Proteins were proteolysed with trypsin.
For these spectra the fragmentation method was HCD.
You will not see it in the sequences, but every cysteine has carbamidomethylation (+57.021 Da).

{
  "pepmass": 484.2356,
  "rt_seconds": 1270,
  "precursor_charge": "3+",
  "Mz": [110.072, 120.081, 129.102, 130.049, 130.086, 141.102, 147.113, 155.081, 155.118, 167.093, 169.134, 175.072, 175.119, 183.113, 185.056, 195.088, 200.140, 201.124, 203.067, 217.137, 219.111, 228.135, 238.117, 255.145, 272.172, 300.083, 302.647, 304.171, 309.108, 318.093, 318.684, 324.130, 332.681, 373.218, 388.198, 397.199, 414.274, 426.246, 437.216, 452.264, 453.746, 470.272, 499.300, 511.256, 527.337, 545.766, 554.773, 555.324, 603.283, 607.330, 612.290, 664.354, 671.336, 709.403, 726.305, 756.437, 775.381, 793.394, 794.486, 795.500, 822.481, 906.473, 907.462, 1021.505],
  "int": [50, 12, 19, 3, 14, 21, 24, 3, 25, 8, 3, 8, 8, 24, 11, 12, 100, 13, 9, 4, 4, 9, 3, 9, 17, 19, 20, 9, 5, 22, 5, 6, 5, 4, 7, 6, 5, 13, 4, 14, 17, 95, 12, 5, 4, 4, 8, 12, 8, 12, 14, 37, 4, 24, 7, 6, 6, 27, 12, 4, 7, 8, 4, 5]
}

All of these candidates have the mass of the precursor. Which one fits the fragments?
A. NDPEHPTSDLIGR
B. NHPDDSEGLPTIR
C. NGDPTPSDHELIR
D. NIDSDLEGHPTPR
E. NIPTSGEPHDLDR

The answer is D.

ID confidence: 99%
Identified fragments:
175.119 y(1)
272.172 y(2)
373.218 y(3)
470.272 y(4)
607.330 y(5)
304.171 y(5)^2
664.354 y(6)
332.681 y(6)^2
793.394 y(7)
397.199 y(7)^2
906.473 y(8)
453.746 y(8)^2
1021.505 y(9)
511.256 y(9)^2
554.773 y(10)^2
612.290 y(11)^2
228.135 b(2)
255.145 y(2)-NH3
452.264 y(4)-H2O
775.381 y(7)-H2O
388.198 y(7)-H2O^2
545.766 y(10)-H2O^2
603.283 y(11)-H2O^2
200.140 a(2)
167.093 int. GH-CO
175.072 int. DS-CO
185.056 int. DS-H2O
195.088 int. GH
203.067 int. DS
300.083 int. DSD-H2O
318.093 int. DSD
324.130 int. EGH
437.216 int. LEGH
110.072 Imm-H